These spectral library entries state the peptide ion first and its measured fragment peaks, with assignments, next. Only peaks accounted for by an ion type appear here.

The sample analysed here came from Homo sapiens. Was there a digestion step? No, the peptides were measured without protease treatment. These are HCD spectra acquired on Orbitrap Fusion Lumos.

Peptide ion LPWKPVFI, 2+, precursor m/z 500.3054
120.0808   17 imm. F,
132.1019   41 y1,
183.1489   16 a2,
211.1440   8 b2,
279.1698   26 y2,
325.2221   5 internal-KPV,
344.1957   5 internal-PVF,
412.2336   16 internal-PWK,
434.7585   5 b7(2+),
443.7627   100 y7(2+),
472.2936   9 internal-KPVF,
475.2909   32 y4,
525.3183   3 b4,
603.3859   14 y5,
608.3547   8 internal-PWKPV,
721.4388   12 b6,
789.4650   26 y6,
868.5077   19 b7,
886.5169   19 y7
Confidence in the match: confident

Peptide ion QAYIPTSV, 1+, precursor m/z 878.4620
136.0757   27 imm. Y,
171.0763   6 internal-TS-H2O,
171.1125   9 internal-PT-CO,
172.1080   4 a2,
181.0969   3 internal-PT-H2O,
187.1071   3 y2-H2O,
189.0871   4 internal-TS,
199.1075   22 internal-PT,
200.1026   24 b2,
205.1178   6 y2,
268.1284   8 internal-PTS-H2O,
286.1391   4 internal-PTS,
306.1662   5 y3,
335.1717   6 a3,
363.1660   100 b3,
403.2185   50 y4,
448.2562   6 a4,
458.2384   11 b4-H2O,
476.2501   5 b4,
516.2997   5 y5
Confidence in the match: confident

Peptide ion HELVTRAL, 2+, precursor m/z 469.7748
110.0714   60 imm. H,
203.1395   3 y2,
239.1137   29 a2,
249.0987   13 b2-H2O,
267.1087   48 b2,
362.1828   9 b3-H2O,
368.7087   7 b6(2+),
380.1933   5 b3,
404.2276   3 b7(2+),
460.2886   10 y4,
460.7693   7 precursor-H2O(2+),
479.2609   3 b4,
559.3568   27 y5,
672.4404   100 y6,
783.4714   5 y7-H2O,
801.4836   91 y7
Confidence in the match: confident

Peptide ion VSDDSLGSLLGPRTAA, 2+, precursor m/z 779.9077
159.1122   7 a2,
175.0710   2 internal-SD-CO,
187.1074   10 b2,
201.1228   4 internal-SL,
203.0657   3 internal-SD,
300.0817   2 internal-SDD-H2O,
302.1347   3 b3,
318.0937   12 internal-SDD,
405.1253   9 internal-SDDS,
417.1610   8 b4,
431.1786   3 internal-DDSL,
486.1845   6 b5-H2O,
504.1951   4 b5,
515.2937   22 y5,
555.2849   3 y6-NH3,
572.3147   71 y6,
589.2859   3 a6,
599.2698   3 b6-H2O,
617.2821   4 b6,
656.2899   3 b7-H2O,
685.3992   38 y7,
798.4819   19 y8,
856.3968   3 b9-H2O,
874.4155   4 b9,
885.5168   23 y9,
924.5249   5 y10-H2O,
942.5355   100 y10,
1055.6206   29 y11,
1142.6522   17 y12,
1257.6721   8 y13,
1372.7018   12 y14,
1459.7371   8 y15
Confidence in the match: confident

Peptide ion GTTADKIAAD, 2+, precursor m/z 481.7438
131.0815   29 a2,
134.0448   52 y1,
141.0658   13 b2-H2O,
159.0764   27 b2,
205.0819   47 y2,
242.1133   36 b3-H2O,
276.1188   6 y3,
288.1184   6 internal-TAD,
313.1504   11 b4-H2O,
315.1656   9 internal-ADK,
357.2140   11 internal-DKI,
384.2608   8 internal-KIAA,
389.1678   100 internal-TTAD,
389.2002   8 y4,
393.7025   18 y8-H2O(2+),
402.7081   6 y8(2+),
416.2131   6 internal-TADK,
428.2498   23 internal-ADKI,
446.1898   7 b5,
472.7366   9 precursor-H2O(2+),
499.2879   32 y5-H2O,
517.2979   13 y5,
632.3253   74 y6,
669.3583   8 b7-H2O,
687.3705   17 b7,
703.3618   58 y7,
740.3967   11 b8-H2O,
758.4043   24 b8,
787.3824   13 y8-NH3,
804.4080   40 y8,
829.4415   10 b9
Confidence in the match: confident

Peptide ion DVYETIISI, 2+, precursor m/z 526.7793
132.1019   49 y1,
136.0756   21 imm. Y,
187.1075   60 a2,
187.1443   4 internal-TI-CO,
201.1232   22 y2-H2O,
215.1021   13 b2,
215.1386   5 internal-TI,
219.1337   100 y2,
227.1748   3 internal-II,
293.1128   17 internal-YE,
314.2073   6 y3-H2O,
326.1712   6 internal-ETI-H2O,
332.2176   6 y3,
344.1807   4 internal-ETI,
376.1500   34 internal-YET-H2O,
378.1652   13 b3,
392.1835   4 internal-VYE,
394.1599   17 internal-YET,
507.2076   10 b4,
507.2474   8 internal-YETI,
590.2451   48 b5-H2O,
608.2561   21 b5,
693.3462   3 a6,
703.3302   36 b6-H2O,
721.3404   7 b6
Confidence in the match: confident